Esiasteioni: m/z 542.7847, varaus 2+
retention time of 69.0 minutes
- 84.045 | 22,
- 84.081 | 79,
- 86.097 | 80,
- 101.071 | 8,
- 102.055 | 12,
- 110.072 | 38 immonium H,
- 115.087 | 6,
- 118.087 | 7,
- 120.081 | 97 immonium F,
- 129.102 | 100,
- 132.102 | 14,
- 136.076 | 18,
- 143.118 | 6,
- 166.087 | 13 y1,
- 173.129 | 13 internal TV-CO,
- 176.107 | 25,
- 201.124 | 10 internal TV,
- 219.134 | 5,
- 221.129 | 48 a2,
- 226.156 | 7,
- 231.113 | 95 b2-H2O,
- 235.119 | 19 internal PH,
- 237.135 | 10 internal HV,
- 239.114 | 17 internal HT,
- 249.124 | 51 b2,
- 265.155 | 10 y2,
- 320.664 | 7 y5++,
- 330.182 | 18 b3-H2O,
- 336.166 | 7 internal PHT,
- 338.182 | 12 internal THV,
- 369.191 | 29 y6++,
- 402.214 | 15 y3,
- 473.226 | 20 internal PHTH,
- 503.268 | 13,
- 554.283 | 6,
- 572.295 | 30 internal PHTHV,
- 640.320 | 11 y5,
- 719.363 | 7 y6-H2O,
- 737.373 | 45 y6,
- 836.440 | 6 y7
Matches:
1) FTVPHTHVF (prob. 99%)
PTMs: none | Monoisotopic mass: 1083.5502 Da | Explained intensity: 61% | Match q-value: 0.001 | Species: Homo sapiens | Measured neutral mass: 1083.555 Da | Residues the ladder does not order: F1-T2, H5-T6

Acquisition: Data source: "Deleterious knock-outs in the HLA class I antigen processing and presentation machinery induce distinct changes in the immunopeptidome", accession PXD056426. organism=Homo sapiens. Prep note: protease digestion skipped. Fragmentation was carried out by HCD, with Q Exactive HF as the instrument.